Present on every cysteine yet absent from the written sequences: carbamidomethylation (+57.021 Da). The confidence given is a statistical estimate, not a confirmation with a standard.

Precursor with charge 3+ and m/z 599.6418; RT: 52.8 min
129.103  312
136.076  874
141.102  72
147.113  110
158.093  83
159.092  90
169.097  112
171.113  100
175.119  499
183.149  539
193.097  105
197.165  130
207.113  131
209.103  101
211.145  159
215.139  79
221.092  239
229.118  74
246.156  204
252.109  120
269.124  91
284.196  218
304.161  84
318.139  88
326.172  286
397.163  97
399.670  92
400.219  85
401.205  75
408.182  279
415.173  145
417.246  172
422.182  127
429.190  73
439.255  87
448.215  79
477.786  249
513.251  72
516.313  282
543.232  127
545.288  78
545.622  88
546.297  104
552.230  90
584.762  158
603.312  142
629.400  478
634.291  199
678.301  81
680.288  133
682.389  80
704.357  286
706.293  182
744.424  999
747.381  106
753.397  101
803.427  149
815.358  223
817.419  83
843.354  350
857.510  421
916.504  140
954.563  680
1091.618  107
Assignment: YGAHNYHPLDLVIER (confidence 0.99)
Calculated monoisotopic mass: 1795.9006 Da | Precursor error: +1.7 ppm | Share of listed intensity explained: 70% | Bond coverage: 14 of 14 | Taxon: Myxococcus xanthus
Fragment matches: 136.08 imm. Y; 158.09 y1-NH3; 175.12 y1; 183.15 internal PL-CO; 193.10 a2; 209.10 internal AH; 211.15 internal PL; 221.09 b2; 229.12 internal LD; 252.11 internal HN; 304.16 y2; 326.17 internal PLD; 400.22 y3-NH3; 415.17 internal HNY; 417.25 y3; 422.18 b7²⁺; 429.19 b4; 439.26 internal PLDL; 477.79 y8²⁺; 516.31 y4; 543.23 b5; 545.29 y14³⁺; 545.62 y14³⁺ iso1; 552.23 internal HNYH; 584.76 b10²⁺; 629.40 y5; 678.30 a6; 706.29 b6; 744.42 y6; 747.38 b13²⁺; 753.40 y12²⁺; 815.36 a7; 817.42 y14²⁺; 843.35 b7; 857.51 y7; 954.56 y8; 1091.62 y9

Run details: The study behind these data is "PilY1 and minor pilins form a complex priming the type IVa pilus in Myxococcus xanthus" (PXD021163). This one is from Myxococcus xanthus DK 1622. Experimental condition: strain: DK1622 derivative. Proteolytic enzyme: trypsin. Data acquired on Q Exactive.